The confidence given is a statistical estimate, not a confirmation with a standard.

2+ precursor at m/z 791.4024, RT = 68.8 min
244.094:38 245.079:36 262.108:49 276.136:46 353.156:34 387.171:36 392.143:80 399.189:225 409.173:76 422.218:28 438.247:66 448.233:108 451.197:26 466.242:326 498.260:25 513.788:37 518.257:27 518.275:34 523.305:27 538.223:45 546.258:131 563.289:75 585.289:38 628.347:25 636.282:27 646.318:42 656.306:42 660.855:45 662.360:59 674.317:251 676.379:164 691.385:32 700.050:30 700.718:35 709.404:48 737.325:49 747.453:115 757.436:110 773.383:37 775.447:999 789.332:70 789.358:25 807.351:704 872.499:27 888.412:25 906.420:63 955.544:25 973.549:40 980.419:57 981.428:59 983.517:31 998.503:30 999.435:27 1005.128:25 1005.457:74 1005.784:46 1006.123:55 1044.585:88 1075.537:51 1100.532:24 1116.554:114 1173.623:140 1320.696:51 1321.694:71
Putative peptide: HGGTIPIVPTAEFQD
Match confidence: confident
Mods: none
Molecular formula: C71H108N18O23
Theoretical neutral mass: 1580.7835 Da
Precursor mass error: +4.3 ppm
Bonds covered: 10 of 14
Precursor neutral mass: 1580.790 Da
Specificity: one end was not made by the enzyme
Order not fixed by the main ion series: H1-T4, Q14-D15
Ion assignments: 244.094: y2-H2O, 245.079: y2-NH3, 276.136: FQ internal, 353.156: b4, 392.143: y3-NH3, 399.189: PTAE internal, 409.173: y3, 438.247: a5, 448.233: b5-H2O, 466.242: b5, 513.788: b11-H2O++, 546.258: PTAEF internal, 563.289: b6, 660.855: b13++, 674.317: PTAEFQ internal, 676.379: b7, 747.453: a8, 757.436: b8-H2O, 775.447: b8, 807.351: y7, 872.499: b9, 888.412: y8-H2O, 906.420: y8, 955.544: b10-H2O, 973.549: b10, 1044.585: b11, 1116.554: y10, 1173.623: b12, 1320.696: b13, 1321.694: b13 isotope

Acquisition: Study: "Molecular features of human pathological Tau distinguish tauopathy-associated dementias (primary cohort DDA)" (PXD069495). The specimen is from Homo sapiens. Sample conditions: material: cerebral cortex; clinical group: chronic traumatic encephalopathy; extract: sarkosyl-insoluble fraction. Proteins were subjected to digestion with trypsin. MS used: timsTOF Pro.